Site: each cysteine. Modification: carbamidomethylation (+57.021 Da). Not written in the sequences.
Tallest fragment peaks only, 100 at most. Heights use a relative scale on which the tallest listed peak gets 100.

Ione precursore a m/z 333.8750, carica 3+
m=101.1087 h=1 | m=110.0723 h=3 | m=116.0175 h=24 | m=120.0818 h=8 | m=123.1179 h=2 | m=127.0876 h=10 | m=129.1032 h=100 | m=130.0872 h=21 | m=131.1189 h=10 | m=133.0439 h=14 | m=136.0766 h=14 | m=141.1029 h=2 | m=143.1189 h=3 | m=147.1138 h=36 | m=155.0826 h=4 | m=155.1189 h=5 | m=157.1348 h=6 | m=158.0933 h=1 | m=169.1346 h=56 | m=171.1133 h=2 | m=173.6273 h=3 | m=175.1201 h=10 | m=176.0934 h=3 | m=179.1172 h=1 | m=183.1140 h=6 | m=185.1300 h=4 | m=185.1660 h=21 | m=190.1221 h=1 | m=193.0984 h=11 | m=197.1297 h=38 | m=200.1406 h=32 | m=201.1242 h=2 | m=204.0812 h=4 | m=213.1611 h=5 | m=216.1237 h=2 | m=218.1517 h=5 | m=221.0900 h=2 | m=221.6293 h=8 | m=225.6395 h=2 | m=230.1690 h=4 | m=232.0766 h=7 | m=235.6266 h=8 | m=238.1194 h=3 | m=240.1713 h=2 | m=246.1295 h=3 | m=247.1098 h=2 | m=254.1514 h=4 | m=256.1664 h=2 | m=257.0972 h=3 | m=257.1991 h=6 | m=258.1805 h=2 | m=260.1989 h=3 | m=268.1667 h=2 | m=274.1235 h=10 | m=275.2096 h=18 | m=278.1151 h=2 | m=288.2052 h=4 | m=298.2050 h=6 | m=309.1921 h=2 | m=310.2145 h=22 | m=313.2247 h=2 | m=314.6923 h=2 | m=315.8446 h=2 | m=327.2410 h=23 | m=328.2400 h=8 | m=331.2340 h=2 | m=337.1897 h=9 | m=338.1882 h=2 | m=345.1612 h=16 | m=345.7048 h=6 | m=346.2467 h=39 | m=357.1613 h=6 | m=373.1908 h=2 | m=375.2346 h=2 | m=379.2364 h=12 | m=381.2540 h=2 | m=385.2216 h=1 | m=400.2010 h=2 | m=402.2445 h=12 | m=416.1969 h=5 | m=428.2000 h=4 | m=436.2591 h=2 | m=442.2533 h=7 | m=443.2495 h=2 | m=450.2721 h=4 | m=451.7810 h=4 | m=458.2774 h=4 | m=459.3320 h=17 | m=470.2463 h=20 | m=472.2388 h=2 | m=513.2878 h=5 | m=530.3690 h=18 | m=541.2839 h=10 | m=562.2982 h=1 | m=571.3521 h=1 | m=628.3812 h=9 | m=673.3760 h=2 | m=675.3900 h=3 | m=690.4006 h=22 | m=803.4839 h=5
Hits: {"PVLCALAKK": "99%"}
Elemental formula: C45H82N12O11S
Share of listed intensity explained: 69%
Bond coverage: 8 of 8
Neutral mass: 998.603 Da
Residues the ladder does not order: none
Peak assignments:
101.1087 Imm-K
129.1032 y1-H2O+
130.0872 y1-NH3+
133.0439 Imm-C(cam)
147.1138 y1+
157.1348 internal AL-CO
169.1346 a2+
173.6273 y3++
179.1172 b2-H2O+
185.1300 internal AL
185.1660 internal VL-CO
197.1297 b2+
200.1406 internal AK
204.0812 internal CA-CO
213.1611 internal VL
230.1690 y4++
232.0766 internal CA
246.1295 internal LC-CO
256.1664 internal ALA
257.1991 y2-H2O+
258.1805 y2-NH3+
274.1235 internal LC
275.2096 y2+
310.2145 b3+
313.2247 internal LAK
337.1897 y6-NH3++
345.1612 internal LCA
345.7048 y6++
346.2467 y3+
373.1908 internal VLC
402.2445 y7++
416.1969 internal CALA
442.2533 a4+
451.7810 y8++
459.3320 y4+
470.2463 b4+
513.2878 a5+
530.3690 y5+
541.2839 b5+
673.3760 y6-NH3+
690.4006 y6+
803.4839 y7+

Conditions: The sample material stems from Homo sapiens. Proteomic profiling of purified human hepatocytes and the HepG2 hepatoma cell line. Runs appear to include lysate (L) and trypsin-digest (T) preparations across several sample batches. Conditions of this sample: method: Q Exactive, LC-MS/MS. Fragmentation was carried out by HCD.